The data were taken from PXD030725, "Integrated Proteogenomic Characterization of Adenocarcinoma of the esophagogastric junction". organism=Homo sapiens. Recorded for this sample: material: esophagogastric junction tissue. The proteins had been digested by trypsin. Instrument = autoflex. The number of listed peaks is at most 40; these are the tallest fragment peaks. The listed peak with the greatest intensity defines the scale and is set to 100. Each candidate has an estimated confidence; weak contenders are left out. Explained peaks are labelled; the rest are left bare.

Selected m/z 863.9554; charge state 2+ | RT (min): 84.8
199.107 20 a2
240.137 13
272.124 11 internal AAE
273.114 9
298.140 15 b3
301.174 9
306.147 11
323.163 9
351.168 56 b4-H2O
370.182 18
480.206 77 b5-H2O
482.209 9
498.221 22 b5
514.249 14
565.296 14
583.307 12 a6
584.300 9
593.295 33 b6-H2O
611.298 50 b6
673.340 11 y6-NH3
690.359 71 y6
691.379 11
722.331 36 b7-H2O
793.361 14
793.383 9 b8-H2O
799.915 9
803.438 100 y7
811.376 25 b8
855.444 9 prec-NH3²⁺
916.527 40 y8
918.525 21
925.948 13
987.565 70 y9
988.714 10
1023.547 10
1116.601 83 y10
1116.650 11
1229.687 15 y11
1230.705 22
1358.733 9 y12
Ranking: {"EPAAEIEALLGMDLVR": "99%"}
Elemental formula: C75H127N19O25S; Precursor mass error: -0.5 ppm; Intensity explained: 76%; Backbone bonds with an ion: 8 of 15; Source protein: Secernin-1 (SCRN1, Q12765); Residues: 99-114; Protein's organism: Homo sapiens; Order taken from the database: E1-A3, G11-R16